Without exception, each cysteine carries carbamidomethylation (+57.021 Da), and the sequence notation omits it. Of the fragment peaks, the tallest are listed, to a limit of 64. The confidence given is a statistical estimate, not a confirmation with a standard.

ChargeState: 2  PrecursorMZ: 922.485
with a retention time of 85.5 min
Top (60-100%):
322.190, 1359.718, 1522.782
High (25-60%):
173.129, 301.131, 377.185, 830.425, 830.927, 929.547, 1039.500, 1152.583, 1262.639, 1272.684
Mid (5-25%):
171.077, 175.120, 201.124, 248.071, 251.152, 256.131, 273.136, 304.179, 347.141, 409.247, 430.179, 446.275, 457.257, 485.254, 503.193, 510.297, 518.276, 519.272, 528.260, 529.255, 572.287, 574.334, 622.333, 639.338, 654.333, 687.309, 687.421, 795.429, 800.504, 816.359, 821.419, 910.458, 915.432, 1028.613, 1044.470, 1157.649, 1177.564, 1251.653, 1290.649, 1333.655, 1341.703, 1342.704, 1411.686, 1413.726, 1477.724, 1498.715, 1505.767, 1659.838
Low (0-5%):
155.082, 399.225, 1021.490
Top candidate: ALHYSDEVEIIQGLTR (99%)
Mods: none
Chemical formula: C81H130N22O27
Theoretical neutral mass: 1842.9476 Da
Intensity explained: 59%
Cleavages seen: 12 of 15
Peptide ends: one end was not made by the enzyme
Order not fixed by the main ion series: A1-L2, G13-T15
Fragment matches:
y1	175.120
y4	446.275
y5	574.334
y6	687.421
y7	800.504
y8	929.547
y9	1028.613
y10	1157.649
y11	1272.684
y12	1359.718
y13	1522.782
y14	1659.838
y14++	830.425
b3	322.190
b4	485.254
b5	572.287
b6	687.309
b7	816.359
b8	915.432
b9	1044.470
y12-H2O	1341.703
y12-NH3	1342.704
y13-NH3	1505.767
y14-H2O++	821.419
b3-H2O	304.179
a4	457.257
internal-LH	251.152
internal-HY-CO	273.136
internal-HY	301.131
internal-HYSD	503.193
y14++ isotope	830.927

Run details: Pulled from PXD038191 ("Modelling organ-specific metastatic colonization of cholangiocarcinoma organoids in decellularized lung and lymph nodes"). Material from Homo sapiens was analysed. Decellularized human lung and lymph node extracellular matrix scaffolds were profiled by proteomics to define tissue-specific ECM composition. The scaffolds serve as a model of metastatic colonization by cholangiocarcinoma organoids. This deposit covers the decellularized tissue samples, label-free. Digest: trypsin. The fragmentation method was HCD, and the measurements were made on Orbitrap Fusion Lumos.